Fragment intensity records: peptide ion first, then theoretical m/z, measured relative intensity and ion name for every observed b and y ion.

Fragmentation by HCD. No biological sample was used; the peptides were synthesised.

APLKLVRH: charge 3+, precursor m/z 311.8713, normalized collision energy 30
156.077 290 y1
169.097 60 b2
262.669 20 y4++
312.178 160 y2
326.716 330 y5++
383.258 270 y6++
411.246 330 y3
431.785 90 y7++
524.330 999 y4
652.425 629 y5
765.509 240 y6

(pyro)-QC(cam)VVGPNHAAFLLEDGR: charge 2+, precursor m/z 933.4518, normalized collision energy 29
175.119 140 y1
232.140 589 y2
272.070 160 b2
347.167 260 y3
371.138 480 b3
470.207 140 b4
476.210 150 y4
527.228 80 b5
564.793 110 y10++
589.294 190 y5
670.341 210 y12++
698.852 999 y13++
702.378 170 y6
748.386 430 y14++
797.920 70 y15++
849.446 210 y7
875.383 230 b8
920.484 350 y8
946.420 170 b9
991.521 370 y9
1017.457 120 b10
1128.580 180 y10
1164.526 100 b11
1277.609 120 b12
1396.697 370 y13
1519.736 80 b14
1634.763 120 b15

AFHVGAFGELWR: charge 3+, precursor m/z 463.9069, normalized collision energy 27
175.119 210 y1
219.113 10 b2
237.645 110 y3++
292.153 10 b6++
330.677 20 y5++
356.172 180 b3
361.198 679 y2
365.687 20 b7++
394.198 20 b8++
404.211 60 y6++
455.240 110 b4
458.719 20 b9++
474.282 919 y3
512.262 190 b5
583.299 669 b6
586.304 40 y10++
603.325 340 y4
660.346 999 y5
730.367 170 b7
787.389 190 b8
807.415 50 y6
916.431 180 b9
935.473 10 y8
1029.515 10 b10

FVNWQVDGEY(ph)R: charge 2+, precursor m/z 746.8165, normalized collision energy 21
175.119 50 y1
247.144 320 b2
361.187 679 b3
418.149 180 y2
547.266 240 b4
566.727 50 y8++
604.213 420 y4
623.748 969 y9++
673.282 60 y10++
675.325 390 b5
719.240 999 y5
774.393 280 b6
818.308 939 y6
889.420 170 b7
946.367 380 y7
1132.446 529 y8
1246.489 440 y9

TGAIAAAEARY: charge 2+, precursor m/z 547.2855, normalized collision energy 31
159.076 330 b2
182.081 260 y1
230.114 789 b3
338.182 20 y2
343.198 110 b4
409.219 180 y3
414.235 50 b5
485.272 20 b6
538.262 120 y4
609.299 290 y5
680.336 589 y6
751.373 999 y7
864.457 180 y8
912.490 20 b10
935.495 50 y9
992.516 20 y10

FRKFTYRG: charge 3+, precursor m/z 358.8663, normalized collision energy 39
216.640 24 b3++
232.140 285 y2
290.174 59 b4++
304.177 476 b2
395.204 999 y3
432.272 476 b3
464.262 59 y7++
496.251 987 y4
643.320 178 y5
771.415 24 y6

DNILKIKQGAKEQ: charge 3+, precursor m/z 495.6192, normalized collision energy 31
147.076 120 y1
230.077 789 b2
276.119 40 y2
330.669 40 y6++
343.161 190 b3
394.717 100 y7++
404.214 80 y3
451.259 160 y8++
456.245 50 b4
475.251 50 y4
477.293 20 b8++
515.306 330 y9++
532.273 320 y5
541.322 10 b10++
571.848 999 y10++
584.340 20 b5
605.369 10 b11++
628.390 450 y11++
660.331 110 y6
669.891 40 b12++
685.412 10 y12++
697.424 70 b6
788.426 110 y7
825.519 20 b7
901.510 90 y8
1029.605 20 y9

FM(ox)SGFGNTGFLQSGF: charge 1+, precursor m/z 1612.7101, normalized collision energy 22
438.198 90 y4
755.372 120 y7
757.297 110 b7
856.420 430 y8
858.345 410 b8
915.367 140 b9
970.463 260 y9
1027.484 629 y10
1062.435 460 b10
1174.553 150 y11
1175.519 769 b11
1231.574 240 y12
1303.578 999 b12
1318.606 549 y13
1390.610 500 b13
1447.631 110 b14

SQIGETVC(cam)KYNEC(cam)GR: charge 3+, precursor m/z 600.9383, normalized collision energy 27
216.098 519 b2
329.182 60 b3
392.171 30 y3
521.214 20 y4
543.726 60 y8++
593.261 50 y9++
635.257 50 y5
643.784 130 y10++
708.306 80 y11++
736.816 849 y12++
793.359 999 y13++
798.320 60 y6
926.415 30 y7
1086.446 50 y8

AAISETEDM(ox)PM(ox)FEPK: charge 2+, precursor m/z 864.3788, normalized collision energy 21
143.081 40 b2
147.113 20 y1
244.166 999 y2
256.166 290 b3
343.198 210 b4
373.208 340 y3
472.240 230 b5
520.277 130 y4
573.288 160 b6
628.762 120 y10++
667.312 30 y5
693.284 60 y11++
702.330 130 b7
736.800 579 y12++
764.365 959 y6
793.342 490 y13++
817.357 190 b8
828.860 40 y14++
911.400 250 y7
964.393 410 b9
1026.427 460 y8
1155.470 370 y9
1208.481 50 b11
1256.517 689 y10
1355.549 170 b12
1385.560 260 y11
1472.592 410 y12
1484.592 400 b13
1585.676 10 y13